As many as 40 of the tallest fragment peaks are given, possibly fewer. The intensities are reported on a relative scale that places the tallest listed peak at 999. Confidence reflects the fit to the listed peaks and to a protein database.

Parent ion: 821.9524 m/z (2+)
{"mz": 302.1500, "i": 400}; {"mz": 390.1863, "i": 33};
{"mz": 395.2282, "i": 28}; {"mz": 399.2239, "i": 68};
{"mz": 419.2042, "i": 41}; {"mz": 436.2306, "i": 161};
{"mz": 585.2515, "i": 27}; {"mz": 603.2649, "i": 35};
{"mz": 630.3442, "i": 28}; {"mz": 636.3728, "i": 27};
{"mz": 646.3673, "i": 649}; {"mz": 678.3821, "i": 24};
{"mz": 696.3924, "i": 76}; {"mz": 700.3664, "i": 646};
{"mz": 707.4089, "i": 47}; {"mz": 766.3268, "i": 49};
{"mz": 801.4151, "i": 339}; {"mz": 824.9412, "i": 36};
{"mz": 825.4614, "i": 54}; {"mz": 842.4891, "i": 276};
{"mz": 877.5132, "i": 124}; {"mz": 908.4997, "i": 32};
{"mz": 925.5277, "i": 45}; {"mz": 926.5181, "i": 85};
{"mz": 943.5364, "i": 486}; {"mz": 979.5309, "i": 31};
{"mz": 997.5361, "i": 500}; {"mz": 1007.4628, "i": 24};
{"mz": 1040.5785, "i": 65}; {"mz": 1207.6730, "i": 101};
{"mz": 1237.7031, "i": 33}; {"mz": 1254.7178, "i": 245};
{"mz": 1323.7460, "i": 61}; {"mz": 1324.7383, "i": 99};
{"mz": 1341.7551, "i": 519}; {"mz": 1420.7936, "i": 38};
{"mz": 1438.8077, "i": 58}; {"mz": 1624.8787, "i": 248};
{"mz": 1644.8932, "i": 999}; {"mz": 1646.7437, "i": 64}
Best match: QHGIPIPVTPK[+86.0368]SPW
Match confidence: fairly high
Next best: none
PTMs: hydroxyisobutyrylation on K11
Molecular formula: C78H119N19O20
Precursor error: +1.4 ppm
Backbone bonds with an ion: 7 of 13
Organism: Mus musculus
Neutral mass: 1641.890 Da
Residues the ladder does not order: Q1-I4, P5-I6, P7-V8, P10-K11
Ion assignments:
  302.1500 y2
  700.3664 y5
  801.4151 y6
  997.5361 y8
  1207.6730 y10
  436.2306 b4
  646.3673 b6
  842.4891 b8
  943.5364 b9
  1254.7178 b11
  1341.7551 b12
  1438.8077 b13
  979.5309 y8-H2O
  419.2042 b4-NH3
  825.4614 b8-NH3
  925.5277 b9-H2O
  926.5181 b9-NH3
  1237.7031 b11-NH3
  1323.7460 b12-H2O
  1324.7383 b12-NH3
  1420.7936 b13-H2O
  395.2282 internal PVTP
  399.2239 internal PK[+86.0368]S
  696.3924 internal PVTPK[+86.0368]S

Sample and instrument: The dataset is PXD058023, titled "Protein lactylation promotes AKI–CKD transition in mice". Material from Mus musculus was analysed. The sample: material: kidney. Protease for the digest: trypsin. MS instrument: timsTOF Pro. Peaks come from MaxQuant's processed lists, in which most multiply charged fragments are given as 1+.